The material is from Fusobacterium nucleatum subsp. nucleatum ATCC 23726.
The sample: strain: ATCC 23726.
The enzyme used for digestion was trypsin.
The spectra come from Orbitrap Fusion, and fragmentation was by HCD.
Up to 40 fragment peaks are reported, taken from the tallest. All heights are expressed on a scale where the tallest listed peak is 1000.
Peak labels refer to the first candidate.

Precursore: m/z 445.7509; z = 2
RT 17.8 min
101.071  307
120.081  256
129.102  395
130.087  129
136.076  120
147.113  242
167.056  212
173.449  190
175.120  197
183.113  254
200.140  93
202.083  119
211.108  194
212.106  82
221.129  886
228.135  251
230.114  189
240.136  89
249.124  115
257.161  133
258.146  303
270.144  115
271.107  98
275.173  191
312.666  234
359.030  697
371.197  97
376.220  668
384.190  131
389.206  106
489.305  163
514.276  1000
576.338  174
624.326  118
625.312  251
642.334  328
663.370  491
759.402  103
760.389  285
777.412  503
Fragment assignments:
Imm-Q 101.071
y1-H2O 129.102
y1-NH3 130.087
y1 147.113
a2 200.140
b2-NH3 211.108
b2 228.135
y2-H2O 257.161
y2-NH3 258.146
y2 275.173
y3 376.220
b4-H2O 384.190
y7++ 389.206
y4 489.305
y5 576.338
y6 663.370
y7-H2O 759.402
y7-NH3 760.389
y7 777.412
Likeliest peptide: INSSITQK
Chance of being right: 0.99
Calculated monoisotopic mass: 889.4869 Da; Cleavages seen: 7 of 7; Source protein: Cytidylyltransferase (spsF, D5RFG0); Location: 567-574; Residues the ladder does not order: none